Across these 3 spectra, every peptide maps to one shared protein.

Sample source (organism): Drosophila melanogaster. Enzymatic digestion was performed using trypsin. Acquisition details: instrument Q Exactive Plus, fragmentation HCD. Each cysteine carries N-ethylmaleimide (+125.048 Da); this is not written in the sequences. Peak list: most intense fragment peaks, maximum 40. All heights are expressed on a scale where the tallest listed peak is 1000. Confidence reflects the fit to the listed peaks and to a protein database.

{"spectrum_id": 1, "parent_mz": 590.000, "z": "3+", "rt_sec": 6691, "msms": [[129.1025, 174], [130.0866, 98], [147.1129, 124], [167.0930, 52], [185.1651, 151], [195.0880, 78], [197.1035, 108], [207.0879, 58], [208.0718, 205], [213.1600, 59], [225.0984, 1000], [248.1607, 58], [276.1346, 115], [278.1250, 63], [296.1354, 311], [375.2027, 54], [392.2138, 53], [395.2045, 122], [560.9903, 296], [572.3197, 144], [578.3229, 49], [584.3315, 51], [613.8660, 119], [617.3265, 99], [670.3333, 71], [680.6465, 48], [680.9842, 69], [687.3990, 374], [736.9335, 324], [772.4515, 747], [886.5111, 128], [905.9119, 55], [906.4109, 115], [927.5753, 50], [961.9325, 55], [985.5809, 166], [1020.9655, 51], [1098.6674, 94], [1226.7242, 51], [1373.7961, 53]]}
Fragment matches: 147.1129: y1, 248.1607: y2, 392.2138: y4, 617.3265: y6, 886.5111: y8, 985.5809: y9, 1098.6674: y10, 1226.7242: y11, 613.8660: y11++, 1373.7961: y12, 687.3990: y12++, 736.9335: y13++, 772.4515: y14++, 560.9903: y15+++, 225.0984: b2, 296.1354: b3, 395.2045: b4, 670.3333: b6, 129.1025: y1-H2O, 130.0866: y1-NH3, 207.0879: b2-H2O, 278.1250: b3-H2O, 197.1035: a2, 584.3315: precursor-NH3+++, 185.1651: IV-CO internal, 213.1600: IV internal, 276.1346: FQ internal, 375.2027: VFQ internal
Candidates:
* SHAVFQIVLRPQGSTK, probability 99%

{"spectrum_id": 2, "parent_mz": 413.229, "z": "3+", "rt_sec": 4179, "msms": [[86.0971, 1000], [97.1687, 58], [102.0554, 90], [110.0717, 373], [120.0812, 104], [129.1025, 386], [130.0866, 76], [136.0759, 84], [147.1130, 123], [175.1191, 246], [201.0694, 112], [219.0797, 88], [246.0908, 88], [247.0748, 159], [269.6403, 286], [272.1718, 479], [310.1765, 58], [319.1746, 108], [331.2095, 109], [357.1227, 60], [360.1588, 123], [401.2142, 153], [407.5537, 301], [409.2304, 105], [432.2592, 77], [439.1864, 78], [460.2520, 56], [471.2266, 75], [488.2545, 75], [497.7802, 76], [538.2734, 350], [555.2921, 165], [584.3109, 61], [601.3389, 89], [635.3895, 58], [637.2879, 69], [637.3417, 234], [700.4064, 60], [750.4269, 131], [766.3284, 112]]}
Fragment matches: 175.1191: y1, 272.1718: y2, 401.2142: y3, 538.2734: y4, 269.6403: y4++, 637.3417: y5, 319.1746: y5++, 750.4269: y6, 432.2592: y7++, 497.7802: y8++, 555.2921: y9++, 488.2545: b4, 601.3389: b5, 700.4064: b6, 471.2266: b4-NH3, 584.3109: b5-NH3, 407.5537: precursor-NH3+++, 219.0797: DM-CO internal, 247.0748: DM internal, 360.1588: DML internal, 86.0971: L/I immonium, 102.0554: E immonium, 110.0717: H immonium
Candidates:
* KDMLIVHEPR, probability 99%

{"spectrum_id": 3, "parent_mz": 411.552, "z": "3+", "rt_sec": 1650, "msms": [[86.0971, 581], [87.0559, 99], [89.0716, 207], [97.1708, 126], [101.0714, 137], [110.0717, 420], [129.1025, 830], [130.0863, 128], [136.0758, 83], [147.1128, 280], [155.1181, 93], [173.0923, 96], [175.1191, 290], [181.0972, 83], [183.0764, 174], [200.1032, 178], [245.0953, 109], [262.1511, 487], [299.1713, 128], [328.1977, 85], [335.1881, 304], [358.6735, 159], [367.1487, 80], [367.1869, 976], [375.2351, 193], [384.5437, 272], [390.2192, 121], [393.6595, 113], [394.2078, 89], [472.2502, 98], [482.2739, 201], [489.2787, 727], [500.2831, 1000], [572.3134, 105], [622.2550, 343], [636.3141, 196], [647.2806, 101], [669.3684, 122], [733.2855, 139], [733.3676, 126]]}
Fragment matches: 175.1191: y1, 262.1511: y2, 375.2351: y3, 489.2787: y4, 636.3141: y5, 733.3676: y6, 367.1869: y6++, 328.1977: b3, 500.2831: b5, 299.1713: b6++, 472.2502: y4-NH3, 572.3134: y5-CH4SO, 669.3684: y6-CH4SO, 335.1881: y6-CH4SO++, 358.6735: y6-NH3++, 482.2739: b5-H2O, 390.2192: precursor-CH4SO+++, 173.0923: AT internal, 200.1032: QA internal, 245.0953: PM(ox) internal, 86.0971: L/I immonium, 87.0559: N immonium, 101.0714: Q immonium
Candidates:
* KQATAPM(ox)NLSR, probability 99%

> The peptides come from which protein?
Kinesin-like protein Klp10A (Klp10A, Q960Z0).

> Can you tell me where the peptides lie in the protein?
KQATAPMNLSR (76-86), KDMLIVHEPR (306-315), SHAVFQIVLRPQGSTK (490-505).

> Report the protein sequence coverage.
37 of 805 residues covered (5%).